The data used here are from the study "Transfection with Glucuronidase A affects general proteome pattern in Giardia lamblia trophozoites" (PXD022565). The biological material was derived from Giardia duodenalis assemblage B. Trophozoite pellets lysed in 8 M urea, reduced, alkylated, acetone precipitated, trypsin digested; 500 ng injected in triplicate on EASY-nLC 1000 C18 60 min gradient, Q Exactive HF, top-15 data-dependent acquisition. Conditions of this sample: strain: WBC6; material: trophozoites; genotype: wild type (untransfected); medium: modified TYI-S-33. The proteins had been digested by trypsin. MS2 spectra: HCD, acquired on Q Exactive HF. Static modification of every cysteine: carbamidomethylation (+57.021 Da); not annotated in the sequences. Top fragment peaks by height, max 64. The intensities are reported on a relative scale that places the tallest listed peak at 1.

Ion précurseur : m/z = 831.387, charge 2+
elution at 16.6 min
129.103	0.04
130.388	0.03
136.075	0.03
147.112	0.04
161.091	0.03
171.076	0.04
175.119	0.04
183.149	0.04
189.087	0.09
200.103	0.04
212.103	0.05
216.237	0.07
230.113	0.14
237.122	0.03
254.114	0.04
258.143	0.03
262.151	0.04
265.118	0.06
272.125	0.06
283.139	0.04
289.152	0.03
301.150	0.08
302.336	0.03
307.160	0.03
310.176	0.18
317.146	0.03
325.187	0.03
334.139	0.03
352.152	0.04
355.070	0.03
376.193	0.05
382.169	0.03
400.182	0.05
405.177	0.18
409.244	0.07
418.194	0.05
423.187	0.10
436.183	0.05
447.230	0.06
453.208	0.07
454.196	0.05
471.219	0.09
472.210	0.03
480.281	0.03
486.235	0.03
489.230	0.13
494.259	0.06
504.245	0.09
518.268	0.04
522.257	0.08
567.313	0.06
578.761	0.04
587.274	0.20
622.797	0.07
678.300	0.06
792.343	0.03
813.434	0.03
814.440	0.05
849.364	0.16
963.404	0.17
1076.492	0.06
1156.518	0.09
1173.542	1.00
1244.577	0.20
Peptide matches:
1) TSTQAPLNGNCAANSR, very strong, 99%
Mods: only the fixed ones; Theoretical neutral mass: 1660.7587 Da; Explained intensity: 65%; Neutral mass: 1660.759 Da; Stretches of unproven order: T1-S2, T3-Q4
Explained peaks:
| m/z | ion |
|---|---|
| 161.091 | a2 |
| 171.076 | b2-H2O |
| 175.119 | y1 |
| 189.087 | b2 |
| 200.103 | int(QA) |
| 212.103 | int(TQ-H2O) |
| 230.113 | int(TQ) |
| 262.151 | y2 |
| 272.125 | b3-H2O |
| 283.139 | int(TQA-H2O) |
| 301.150 | int(TQA) |
| 317.146 | int(STQ) |
| 325.187 | int(PLN) |
| 376.193 | y3 |
| 400.182 | b4-H2O |
| 418.194 | b4 |
| 447.230 | y4 |
| 471.219 | b5-H2O |
| 489.230 | b5 |
| 518.268 | y5 |
| 578.761 | y11-NH3²⁺ |
| 587.274 | y11²⁺ |
| 622.797 | y12²⁺ |
| 678.300 | y6 |
| 792.343 | y7 |
| 849.364 | y8 |
| 963.404 | y9 |
| 1076.492 | y10 |
| 1156.518 | y11-NH3 |
| 1173.542 | y11 |
| 1244.577 | y12 |